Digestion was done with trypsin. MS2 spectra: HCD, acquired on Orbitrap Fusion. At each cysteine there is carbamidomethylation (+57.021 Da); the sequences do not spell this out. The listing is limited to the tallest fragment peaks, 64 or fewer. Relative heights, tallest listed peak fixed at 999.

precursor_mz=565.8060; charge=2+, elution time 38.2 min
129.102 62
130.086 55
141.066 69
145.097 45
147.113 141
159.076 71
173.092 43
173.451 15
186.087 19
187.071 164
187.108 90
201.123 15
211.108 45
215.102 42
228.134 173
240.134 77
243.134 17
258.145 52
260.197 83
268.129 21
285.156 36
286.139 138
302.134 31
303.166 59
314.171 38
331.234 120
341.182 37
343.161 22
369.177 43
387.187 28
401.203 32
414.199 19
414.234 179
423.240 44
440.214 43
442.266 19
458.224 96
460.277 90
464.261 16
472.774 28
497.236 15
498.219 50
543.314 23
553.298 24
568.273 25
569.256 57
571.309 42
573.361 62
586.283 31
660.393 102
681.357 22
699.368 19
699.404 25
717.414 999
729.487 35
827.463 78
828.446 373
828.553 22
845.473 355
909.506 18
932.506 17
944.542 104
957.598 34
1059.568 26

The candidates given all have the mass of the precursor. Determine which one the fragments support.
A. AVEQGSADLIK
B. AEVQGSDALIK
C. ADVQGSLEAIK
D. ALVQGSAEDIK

Option C.

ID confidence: high
Ion assignments:
- y1-H2O, 129.102
- y1-NH3, 130.086
- y1, 147.113
- a2, 159.076
- int QG, 186.087
- b2, 187.071
- int DV-CO, 187.108
- int SL, 201.123
- int DV, 215.102
- int VQ, 228.134
- int LE, 243.134
- a3, 258.145
- y2, 260.197
- b3-H2O, 268.129
- int VQG, 285.156
- b3, 286.139
- int LEA, 314.171
- y3, 331.234
- int DVQ, 343.161
- int GSLE, 387.187
- b4, 414.199
- y8-H2O^2+, 414.234
- y8^2+, 423.240
- y4-H2O, 442.266
- y4, 460.277
- y9-NH3^2+, 464.261
- y9^2+, 472.774
- y5, 573.361
- y6, 660.393
- y7-H2O, 699.404
- y7, 717.414
- y8-H2O, 827.463
- y8-NH3, 828.446
- y8, 845.473
- y9, 944.542
- y10, 1059.568
Probably mixed in: TAEVVELLKK [z=2] - b2 173.092, b3 302.134, b4 401.203, y6 729.487, y7 828.553, y8 957.598